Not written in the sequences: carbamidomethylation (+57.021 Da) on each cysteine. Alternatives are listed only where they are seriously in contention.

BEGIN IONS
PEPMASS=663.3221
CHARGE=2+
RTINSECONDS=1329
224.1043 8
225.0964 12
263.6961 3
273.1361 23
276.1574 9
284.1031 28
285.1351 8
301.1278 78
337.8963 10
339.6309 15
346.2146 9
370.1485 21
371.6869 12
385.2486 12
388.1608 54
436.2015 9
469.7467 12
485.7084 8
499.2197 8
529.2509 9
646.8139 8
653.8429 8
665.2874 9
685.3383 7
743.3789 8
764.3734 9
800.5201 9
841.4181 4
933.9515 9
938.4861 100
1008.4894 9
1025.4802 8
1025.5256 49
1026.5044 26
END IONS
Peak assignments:
  685.34 y5
  371.69 y6^2
  841.42 y7
  938.49 y8
  469.75 y8^2
  1025.53 y9
  301.13 b2
  388.16 b3
  1008.49 y9-17
  370.15 b3-18
  273.14 a2
  225.10 internal HS
  285.14 internal FH
Assignment: YHSPVGPFHER
Chance of being right: 99%
Mods: none; Theoretical neutral mass: 1324.6313 Da; Error: -1.2 ppm; Share of listed intensity explained: 64%; Bonds covered: 5 of 10; Measured neutral mass: 1324.630 Da

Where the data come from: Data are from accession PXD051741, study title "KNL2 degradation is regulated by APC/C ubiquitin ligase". The sample under study is from Arabidopsis thaliana. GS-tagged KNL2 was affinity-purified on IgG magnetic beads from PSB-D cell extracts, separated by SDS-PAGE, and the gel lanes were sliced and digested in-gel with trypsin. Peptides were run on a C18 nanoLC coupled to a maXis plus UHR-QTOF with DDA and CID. Proteins were cut into peptides with trypsin. The peptides were measured on maXis.